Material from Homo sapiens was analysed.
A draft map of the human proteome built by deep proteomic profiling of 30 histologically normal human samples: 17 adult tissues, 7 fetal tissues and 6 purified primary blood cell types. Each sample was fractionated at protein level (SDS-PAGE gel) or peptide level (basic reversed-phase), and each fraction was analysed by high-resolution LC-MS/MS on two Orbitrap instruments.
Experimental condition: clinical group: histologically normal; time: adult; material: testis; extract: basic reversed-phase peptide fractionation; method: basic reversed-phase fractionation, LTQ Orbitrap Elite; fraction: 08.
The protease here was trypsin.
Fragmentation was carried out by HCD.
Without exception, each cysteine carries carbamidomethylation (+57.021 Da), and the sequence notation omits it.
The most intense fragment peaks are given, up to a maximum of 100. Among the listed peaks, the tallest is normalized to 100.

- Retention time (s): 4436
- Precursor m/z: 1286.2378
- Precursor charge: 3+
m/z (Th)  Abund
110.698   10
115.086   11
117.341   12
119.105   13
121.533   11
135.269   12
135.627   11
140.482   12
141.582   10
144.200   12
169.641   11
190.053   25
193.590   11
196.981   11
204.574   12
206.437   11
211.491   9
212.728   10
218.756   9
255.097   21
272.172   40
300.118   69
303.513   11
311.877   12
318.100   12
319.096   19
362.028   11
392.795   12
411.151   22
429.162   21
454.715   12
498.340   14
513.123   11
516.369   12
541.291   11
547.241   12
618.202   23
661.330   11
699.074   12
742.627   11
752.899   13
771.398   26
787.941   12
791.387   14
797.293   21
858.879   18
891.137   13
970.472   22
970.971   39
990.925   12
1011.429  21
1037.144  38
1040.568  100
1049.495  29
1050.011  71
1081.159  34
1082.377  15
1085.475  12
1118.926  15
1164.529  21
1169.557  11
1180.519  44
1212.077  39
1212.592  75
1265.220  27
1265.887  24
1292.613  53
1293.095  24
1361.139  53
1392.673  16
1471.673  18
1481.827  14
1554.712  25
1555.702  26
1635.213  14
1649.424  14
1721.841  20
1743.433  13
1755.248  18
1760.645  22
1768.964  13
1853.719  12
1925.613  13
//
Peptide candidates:
#1 (+42.01)-M(+15.99)EPSDMPAGYHCPLDSAPWDETRDPQSTELIPR - 0.90
Formula: C164H246N44O58S3
Monoisotopic mass: 3855.6815 Da
Mass error: +2.6 ppm
Cleavages seen: 11 of 32
From protein: Doublesex- and mab-3-related transcription factor C2 (DMRTC2, Q8IXT2)
Position in protein: 1-33
Protein's organism: Homo sapiens
Measured neutral mass: 3855.692 Da
Residues whose order the peaks leave open: P3-D5, P7-C12, P13-D15, S16-A17, P18-D20, E21-D24, P25-E29, P32-R33
Marked peaks:
m/z 190.053: b_1
m/z 255.097: b_2-CH4SO
m/z 272.172: y_2
m/z 300.118: int(PSD)
m/z 319.096: b_2
m/z 429.162: int(EPSD)
m/z 498.340: y_4
m/z 618.202: b_5
m/z 771.398: y_13^2+
m/z 970.472: y_16^2+
m/z 970.971: y_16^2+ isotope
m/z 1040.568: y_9
m/z 1049.495: y_18^2+
m/z 1212.077: y_21^2+
m/z 1554.712: y_27^2+